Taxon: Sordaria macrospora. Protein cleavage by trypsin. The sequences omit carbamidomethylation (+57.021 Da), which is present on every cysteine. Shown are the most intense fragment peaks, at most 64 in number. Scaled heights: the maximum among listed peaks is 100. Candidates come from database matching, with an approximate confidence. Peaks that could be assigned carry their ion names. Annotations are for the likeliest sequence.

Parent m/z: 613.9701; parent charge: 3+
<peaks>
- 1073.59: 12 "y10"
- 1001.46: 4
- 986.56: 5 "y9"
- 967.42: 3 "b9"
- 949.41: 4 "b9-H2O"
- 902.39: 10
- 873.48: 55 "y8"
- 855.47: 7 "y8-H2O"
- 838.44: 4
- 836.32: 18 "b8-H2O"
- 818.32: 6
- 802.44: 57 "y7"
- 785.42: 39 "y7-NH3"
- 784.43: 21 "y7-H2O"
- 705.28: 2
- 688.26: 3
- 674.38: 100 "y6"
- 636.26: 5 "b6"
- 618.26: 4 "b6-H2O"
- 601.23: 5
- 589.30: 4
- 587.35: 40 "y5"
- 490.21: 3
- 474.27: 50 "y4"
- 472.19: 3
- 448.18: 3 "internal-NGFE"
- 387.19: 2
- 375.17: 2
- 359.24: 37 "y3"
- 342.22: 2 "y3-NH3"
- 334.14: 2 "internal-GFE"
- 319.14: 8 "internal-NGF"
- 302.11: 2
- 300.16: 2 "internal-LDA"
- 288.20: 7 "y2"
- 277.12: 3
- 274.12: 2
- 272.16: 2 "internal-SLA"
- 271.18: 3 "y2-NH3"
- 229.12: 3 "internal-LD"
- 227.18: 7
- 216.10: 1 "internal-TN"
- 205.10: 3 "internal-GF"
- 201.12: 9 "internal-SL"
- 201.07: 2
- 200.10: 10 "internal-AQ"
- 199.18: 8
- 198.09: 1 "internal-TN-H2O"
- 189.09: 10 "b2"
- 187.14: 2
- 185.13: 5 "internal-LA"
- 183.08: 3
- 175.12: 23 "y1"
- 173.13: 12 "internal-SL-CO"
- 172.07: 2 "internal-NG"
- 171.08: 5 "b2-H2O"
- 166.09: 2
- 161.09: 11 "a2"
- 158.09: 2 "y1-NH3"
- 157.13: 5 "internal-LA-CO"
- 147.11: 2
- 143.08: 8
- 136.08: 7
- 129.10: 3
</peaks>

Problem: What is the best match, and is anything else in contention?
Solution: STNGFEMSLAQSLDAIR (0.99)